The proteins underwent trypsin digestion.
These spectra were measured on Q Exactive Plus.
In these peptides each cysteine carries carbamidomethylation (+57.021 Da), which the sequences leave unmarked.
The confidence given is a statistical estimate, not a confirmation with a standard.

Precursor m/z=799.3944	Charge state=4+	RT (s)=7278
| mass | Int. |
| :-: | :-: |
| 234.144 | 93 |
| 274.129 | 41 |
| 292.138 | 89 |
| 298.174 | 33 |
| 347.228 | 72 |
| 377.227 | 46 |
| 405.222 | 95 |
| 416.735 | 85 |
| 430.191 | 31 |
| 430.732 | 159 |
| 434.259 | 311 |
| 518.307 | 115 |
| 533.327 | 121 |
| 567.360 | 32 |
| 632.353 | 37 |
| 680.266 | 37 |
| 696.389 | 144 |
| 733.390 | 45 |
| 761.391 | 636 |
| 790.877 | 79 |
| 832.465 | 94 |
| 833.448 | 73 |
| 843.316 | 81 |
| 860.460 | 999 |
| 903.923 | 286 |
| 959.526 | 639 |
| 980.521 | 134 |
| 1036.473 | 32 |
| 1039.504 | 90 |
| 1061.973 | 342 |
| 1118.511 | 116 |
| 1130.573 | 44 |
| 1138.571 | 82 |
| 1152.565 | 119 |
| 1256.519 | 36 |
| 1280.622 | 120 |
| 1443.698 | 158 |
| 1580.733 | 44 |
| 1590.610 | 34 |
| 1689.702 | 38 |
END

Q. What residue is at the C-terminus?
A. K (lysine).

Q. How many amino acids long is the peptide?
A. It has 30 residues.

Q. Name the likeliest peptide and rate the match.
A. GPHLLGGEVVLGGSDPEHYQGDFHYVSLSK [almost certain, 99%]

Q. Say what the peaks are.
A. 234.144 = y2 | 274.129 = b3-H2O | 292.138 = b3 | 347.228 = y3 | 377.227 = a4 | 405.222 = b4 | 430.732 = b9^2 | 434.259 = y4 | 518.307 = b5 | 533.327 = y5 | 632.353 = b7 | 696.389 = y6 | 761.391 = b8 | 790.877 = y13^2 | 832.465 = a9 | 833.448 = y7 | 860.460 = b9 | 903.923 = y15^2 | 959.526 = b10 | 980.521 = y8 | 1061.973 = y19^2 | 1118.511 = y20^2 | 1152.565 = y10 | 1280.622 = y11 | 1443.698 = y12 | 1580.733 = y13

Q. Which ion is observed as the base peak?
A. m/z 860.460: b9, the first 9 residues (GPHLLGGEV), charge 1+.

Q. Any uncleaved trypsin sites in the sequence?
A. None.